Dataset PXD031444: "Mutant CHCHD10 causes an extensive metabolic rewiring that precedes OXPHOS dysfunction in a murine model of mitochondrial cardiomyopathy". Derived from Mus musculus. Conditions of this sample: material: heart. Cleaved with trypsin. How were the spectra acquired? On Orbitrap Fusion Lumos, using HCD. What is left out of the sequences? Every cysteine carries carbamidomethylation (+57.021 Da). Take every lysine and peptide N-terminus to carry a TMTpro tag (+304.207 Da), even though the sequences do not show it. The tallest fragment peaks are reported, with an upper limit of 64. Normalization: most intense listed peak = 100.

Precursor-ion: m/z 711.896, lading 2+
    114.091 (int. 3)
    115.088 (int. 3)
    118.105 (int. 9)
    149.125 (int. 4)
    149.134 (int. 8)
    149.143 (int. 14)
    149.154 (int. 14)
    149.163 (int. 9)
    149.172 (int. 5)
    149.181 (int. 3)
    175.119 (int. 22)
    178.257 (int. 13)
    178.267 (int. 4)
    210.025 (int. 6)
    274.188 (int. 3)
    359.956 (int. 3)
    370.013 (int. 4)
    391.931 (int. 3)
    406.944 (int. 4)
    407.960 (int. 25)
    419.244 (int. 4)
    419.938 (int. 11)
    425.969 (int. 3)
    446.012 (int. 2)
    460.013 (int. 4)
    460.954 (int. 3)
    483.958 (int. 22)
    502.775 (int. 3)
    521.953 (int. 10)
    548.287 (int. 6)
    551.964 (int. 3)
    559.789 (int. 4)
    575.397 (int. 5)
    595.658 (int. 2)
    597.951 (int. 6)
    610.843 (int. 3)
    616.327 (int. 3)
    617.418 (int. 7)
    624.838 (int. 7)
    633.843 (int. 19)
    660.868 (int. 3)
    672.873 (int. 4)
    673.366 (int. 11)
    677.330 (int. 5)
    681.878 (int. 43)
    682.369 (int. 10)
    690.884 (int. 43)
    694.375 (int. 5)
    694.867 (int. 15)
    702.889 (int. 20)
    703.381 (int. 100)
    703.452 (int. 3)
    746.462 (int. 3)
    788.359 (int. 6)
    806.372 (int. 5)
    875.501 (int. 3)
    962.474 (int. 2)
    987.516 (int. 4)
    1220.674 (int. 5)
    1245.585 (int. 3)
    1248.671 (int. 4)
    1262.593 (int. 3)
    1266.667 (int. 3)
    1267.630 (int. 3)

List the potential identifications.
* RREEEMIR	firm

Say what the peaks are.
175.119 is y1, 419.244 is y3, 548.287 is y4, 677.330 is y5, 806.372 is y6, 962.474 is y7, 617.418 is b2, 746.462 is b3, 875.501 is b4, 502.775 is b5(2+), 1248.671 is b7, 624.838 is b7(2+), 788.359 is y6-18, 987.516 is b5-17, 559.789 is b6-17(2+), 616.327 is b7-17(2+), 1220.674 is a7, 702.889 is p-18(2+), 703.381 is p-17(2+)

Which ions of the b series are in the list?
b2, b3, b4, b5 and b7.

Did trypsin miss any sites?
2, located after R1 and R2.

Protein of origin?
Paraspeckle component 1 (Pspc1, Q8R326), residues 357 to 364.